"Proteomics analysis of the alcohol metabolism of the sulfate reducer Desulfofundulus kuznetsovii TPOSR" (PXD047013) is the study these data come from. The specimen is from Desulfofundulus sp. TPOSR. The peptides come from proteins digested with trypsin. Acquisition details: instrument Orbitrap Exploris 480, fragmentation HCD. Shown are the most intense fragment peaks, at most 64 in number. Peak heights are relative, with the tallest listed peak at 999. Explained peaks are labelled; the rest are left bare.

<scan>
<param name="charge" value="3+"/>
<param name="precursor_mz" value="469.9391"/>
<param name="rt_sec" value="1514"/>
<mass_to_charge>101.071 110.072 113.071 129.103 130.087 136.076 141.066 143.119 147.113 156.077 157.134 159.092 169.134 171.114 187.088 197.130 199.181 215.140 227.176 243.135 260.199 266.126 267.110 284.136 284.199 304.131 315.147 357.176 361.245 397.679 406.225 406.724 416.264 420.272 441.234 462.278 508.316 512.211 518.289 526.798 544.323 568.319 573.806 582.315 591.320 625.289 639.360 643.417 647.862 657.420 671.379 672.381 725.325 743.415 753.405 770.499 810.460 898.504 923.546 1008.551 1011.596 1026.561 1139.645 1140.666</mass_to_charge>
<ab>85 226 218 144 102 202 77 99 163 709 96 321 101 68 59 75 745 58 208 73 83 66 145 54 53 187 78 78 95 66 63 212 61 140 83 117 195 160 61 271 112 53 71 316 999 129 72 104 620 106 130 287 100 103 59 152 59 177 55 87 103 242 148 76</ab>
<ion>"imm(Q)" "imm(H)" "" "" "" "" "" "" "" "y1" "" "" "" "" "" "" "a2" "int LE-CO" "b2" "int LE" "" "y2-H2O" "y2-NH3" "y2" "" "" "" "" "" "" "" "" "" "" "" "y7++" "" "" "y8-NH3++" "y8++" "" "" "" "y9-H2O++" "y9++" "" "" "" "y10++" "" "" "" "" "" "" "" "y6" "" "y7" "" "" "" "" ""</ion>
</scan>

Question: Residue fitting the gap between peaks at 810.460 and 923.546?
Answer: The gap amounts to 113.086; the matching residue is leucine or isoleucine (L/I) at residue mass 113.084.

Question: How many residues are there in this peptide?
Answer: 11 residues long.

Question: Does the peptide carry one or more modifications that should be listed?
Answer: No, none to report.

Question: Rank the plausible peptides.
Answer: LLEELERLKQH [very strong, 99%]

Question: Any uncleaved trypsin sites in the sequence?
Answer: Cleavage was missed after R7 and K9, for a total of 2.

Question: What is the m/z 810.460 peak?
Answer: That's y6 at m/z 810.460, in other words the last 6 residues (ERLKQH), charge 1+.

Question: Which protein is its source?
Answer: Global transcriptional regulator CodY (codY, A0A6N7IMU7, Desulfofundulus thermobenzoicus), residues 251 to 261; it is shared, with other genes numbering 1.

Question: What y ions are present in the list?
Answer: y1, y2, y6, y7, y8, y9 and y10.